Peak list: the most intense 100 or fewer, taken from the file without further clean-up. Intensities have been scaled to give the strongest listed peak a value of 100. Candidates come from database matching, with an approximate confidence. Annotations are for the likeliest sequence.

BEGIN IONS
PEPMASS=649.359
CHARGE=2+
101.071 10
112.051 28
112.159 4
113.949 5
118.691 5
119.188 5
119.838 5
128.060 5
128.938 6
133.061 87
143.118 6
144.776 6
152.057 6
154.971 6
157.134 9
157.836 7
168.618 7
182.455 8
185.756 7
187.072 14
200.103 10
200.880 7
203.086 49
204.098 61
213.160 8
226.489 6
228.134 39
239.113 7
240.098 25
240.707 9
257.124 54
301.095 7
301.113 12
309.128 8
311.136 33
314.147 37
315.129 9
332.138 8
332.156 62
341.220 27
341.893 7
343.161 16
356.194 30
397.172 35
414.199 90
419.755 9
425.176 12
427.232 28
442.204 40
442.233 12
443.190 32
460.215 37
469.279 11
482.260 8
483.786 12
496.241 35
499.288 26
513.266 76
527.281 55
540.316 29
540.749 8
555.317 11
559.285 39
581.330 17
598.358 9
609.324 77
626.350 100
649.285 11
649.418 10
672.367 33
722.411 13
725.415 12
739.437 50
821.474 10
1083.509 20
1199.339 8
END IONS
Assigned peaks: 133.06 (y1) | 204.10 (y2) | 332.16 (y3) | 460.22 (y4) | 559.29 (y5) | 672.37 (y6) | 414.20 (b4) | 527.28 (b5) | 626.35 (b6) | 739.44 (b7) | 187.07 (y2-NH3) | 314.15 (y3-H2O) | 315.13 (y3-NH3) | 442.20 (y4-H2O) | 443.19 (y4-NH3) | 397.17 (b4-NH3) | 609.32 (b6-NH3) | 722.41 (b7-NH3) | 821.47 (b8-NH3) | 157.13 (a2) | 499.29 (a5) | 598.36 (a6) | 200.10 (int QA) | 213.16 (int LV) | 228.13 (int VQ) | 257.12 (int QQ) | 301.11 (int AND) | 341.22 (int IVQ) | 343.16 (int NDL) | 356.19 (int VQQ) | 427.23 (int VQQA) | 442.23 (int NDLV) | 469.28 (int IVQQ) | 101.07 (imm Q)
Hits:
1. IANDLVIVQQAN	high, 99%
Chemical formula: C56H96N16O19
Cleavages seen: 8 of 11
Species: Exaiptasia diaphana
Measured neutral mass: 1296.703 Da
Cleavage: one end was not made by the enzyme

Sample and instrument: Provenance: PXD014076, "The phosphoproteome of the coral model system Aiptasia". Source organism: Exaiptasia diaphana. Sample details: material: whole anemones; extract: TiO2 phosphopeptide enrichment after high pH fractionation. Proteins were cut into peptides with trypsin. Where isotope peaks gave a fragment's charge, it was converted to its singly charged m/z.